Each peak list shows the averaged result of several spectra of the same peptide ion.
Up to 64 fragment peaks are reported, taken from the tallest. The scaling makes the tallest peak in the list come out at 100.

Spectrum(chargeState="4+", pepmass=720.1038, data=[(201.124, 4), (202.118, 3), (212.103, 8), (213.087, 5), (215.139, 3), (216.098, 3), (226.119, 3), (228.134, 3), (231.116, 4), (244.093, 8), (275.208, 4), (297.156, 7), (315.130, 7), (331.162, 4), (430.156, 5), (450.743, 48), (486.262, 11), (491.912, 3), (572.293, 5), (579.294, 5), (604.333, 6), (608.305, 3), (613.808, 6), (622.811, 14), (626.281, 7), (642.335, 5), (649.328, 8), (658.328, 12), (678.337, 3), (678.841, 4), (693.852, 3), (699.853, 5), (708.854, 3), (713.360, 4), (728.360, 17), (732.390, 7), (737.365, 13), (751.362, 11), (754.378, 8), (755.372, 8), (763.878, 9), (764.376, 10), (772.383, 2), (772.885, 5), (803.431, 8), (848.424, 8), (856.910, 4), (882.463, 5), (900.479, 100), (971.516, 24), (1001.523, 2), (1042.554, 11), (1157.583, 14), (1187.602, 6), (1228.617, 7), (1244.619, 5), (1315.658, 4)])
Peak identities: 212.103 b2-H2O, 213.087 b2-NH3, 244.093 internal ADG, 275.208 y2, 297.156 internal PAQ, 315.130 internal ADGA, 331.162 b3, 450.743 y8(2+), 486.262 y9(2+), 579.294 y11(2+), 604.333 y5, 626.281 internal PAQAEE, 678.841 y14(2+), 732.390 y6, 803.431 y7, 882.463 y8-H2O, 900.479 y8, 971.516 y9, 1042.554 y10, 1157.583 y11, 1228.617 y12
ID: TQTGALIM(cam)IFDSADGAADAAPAQAEEKK
Estimated confidence: 80%
Not ruled out: another sequence or form (20%)

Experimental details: The specimen is from Escherichia coli. Precursor fragmentation: HCD.